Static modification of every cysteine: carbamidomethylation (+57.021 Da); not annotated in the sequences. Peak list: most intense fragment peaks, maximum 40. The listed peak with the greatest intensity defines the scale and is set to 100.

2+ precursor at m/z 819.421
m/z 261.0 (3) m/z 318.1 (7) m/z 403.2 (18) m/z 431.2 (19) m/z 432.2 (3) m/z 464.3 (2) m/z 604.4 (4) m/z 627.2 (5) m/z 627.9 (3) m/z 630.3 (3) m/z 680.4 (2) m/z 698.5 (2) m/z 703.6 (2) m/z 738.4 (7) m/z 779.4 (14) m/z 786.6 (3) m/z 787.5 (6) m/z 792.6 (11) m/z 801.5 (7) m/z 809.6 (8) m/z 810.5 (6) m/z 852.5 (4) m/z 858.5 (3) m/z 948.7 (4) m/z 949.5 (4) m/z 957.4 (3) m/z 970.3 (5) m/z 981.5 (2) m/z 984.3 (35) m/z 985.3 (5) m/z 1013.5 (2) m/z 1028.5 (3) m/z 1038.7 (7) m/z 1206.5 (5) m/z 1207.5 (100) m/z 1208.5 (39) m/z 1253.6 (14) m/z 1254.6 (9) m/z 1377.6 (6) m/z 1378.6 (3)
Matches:
#1 IM[+15.9949]GIPEEEQMGLLR[+6.0201] [75%]
Interpreted peaks:
m/z 261.0 (3)[b2] m/z 318.1 (7)[b3] m/z 403.2 (18)[a4] m/z 431.2 (19)[b4] m/z 432.2 (3)[b4 iso1] m/z 464.3 (2)[y4] m/z 604.4 (4)[y10^2] m/z 627.2 (5)[?] m/z 627.9 (3)[?] m/z 630.3 (3)[?] m/z 680.4 (2)[y12-H2O^2] m/z 698.5 (2)[?] m/z 703.6 (2)[?] m/z 738.4 (7)[?] m/z 779.4 (14)[?] m/z 786.6 (3)[?] m/z 787.5 (6)[?] m/z 792.6 (11)[?] m/z 801.5 (7)[?] m/z 809.6 (8)[?] m/z 810.5 (6)[?] m/z 852.5 (4)[y7] m/z 858.5 (3)[?] m/z 948.7 (4)[?] m/z 949.5 (4)[?] m/z 957.4 (3)[?] m/z 970.3 (5)[?] m/z 981.5 (2)[y8] m/z 984.3 (35)[?] m/z 985.3 (5)[?] m/z 1013.5 (2)[?] m/z 1028.5 (3)[?] m/z 1038.7 (7)[?] m/z 1206.5 (5)[?] m/z 1207.5 (100)[y10] m/z 1208.5 (39)[y10 iso1] m/z 1253.6 (14)[?] m/z 1254.6 (9)[?] m/z 1377.6 (6)[y12] m/z 1378.6 (3)[y12 iso1]

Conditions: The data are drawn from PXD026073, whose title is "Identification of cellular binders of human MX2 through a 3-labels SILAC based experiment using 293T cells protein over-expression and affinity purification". The sample was taken from Homo sapiens. Recorded for this sample: strain: 293T; material: cell lysate; extract: streptavidin affinity purification. The protease here was trypsin. Mass spectrometer used: LTQ Orbitrap Velos. Fragment m/z values are accurate only to about 0.5.